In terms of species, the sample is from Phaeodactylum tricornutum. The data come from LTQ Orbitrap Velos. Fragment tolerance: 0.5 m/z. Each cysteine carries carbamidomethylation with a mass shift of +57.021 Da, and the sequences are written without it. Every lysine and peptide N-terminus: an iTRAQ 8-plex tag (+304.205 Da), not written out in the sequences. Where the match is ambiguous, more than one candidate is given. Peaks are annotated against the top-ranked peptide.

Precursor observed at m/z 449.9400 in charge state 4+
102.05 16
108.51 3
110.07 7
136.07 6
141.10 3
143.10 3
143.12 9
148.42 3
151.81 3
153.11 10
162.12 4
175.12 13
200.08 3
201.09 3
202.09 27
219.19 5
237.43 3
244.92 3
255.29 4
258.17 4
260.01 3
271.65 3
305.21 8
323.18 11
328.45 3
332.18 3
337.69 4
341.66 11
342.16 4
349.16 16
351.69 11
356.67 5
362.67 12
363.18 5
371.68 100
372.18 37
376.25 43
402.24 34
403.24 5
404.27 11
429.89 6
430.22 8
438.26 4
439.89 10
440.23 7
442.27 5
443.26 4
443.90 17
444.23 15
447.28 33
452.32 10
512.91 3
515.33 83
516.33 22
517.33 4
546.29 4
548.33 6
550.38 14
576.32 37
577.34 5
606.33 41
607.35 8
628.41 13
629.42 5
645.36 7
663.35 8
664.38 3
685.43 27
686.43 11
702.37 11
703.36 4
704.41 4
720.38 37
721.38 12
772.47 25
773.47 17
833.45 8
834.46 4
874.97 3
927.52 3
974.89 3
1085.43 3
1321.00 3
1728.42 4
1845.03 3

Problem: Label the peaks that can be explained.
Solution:
y1: 175.12
y4: 548.33
y5: 663.35
y5 2+: 332.18
y6: 720.38
b1: 402.24
b2: 515.33
b3 2+: 341.66
y5-H2O: 645.36
y6-H2O: 702.37
y6-H2O 2+: 351.69
y7-H2O 2+: 442.27
b8-H3PO4 2+: 576.32
b1 isotope: 403.24
b2 isotope: 516.33
y6-H2O isotope: 703.36
y6 isotope: 721.38

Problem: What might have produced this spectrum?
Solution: PIS(ph)VDT(ph)GDPM(ox)ER - 0.95

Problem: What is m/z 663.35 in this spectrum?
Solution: The ion y5 gives the peak at m/z 663.35; it corresponds to the last 5 residues (DPMER), charge 1+.

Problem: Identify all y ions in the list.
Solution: y1, y4, y5 and y6.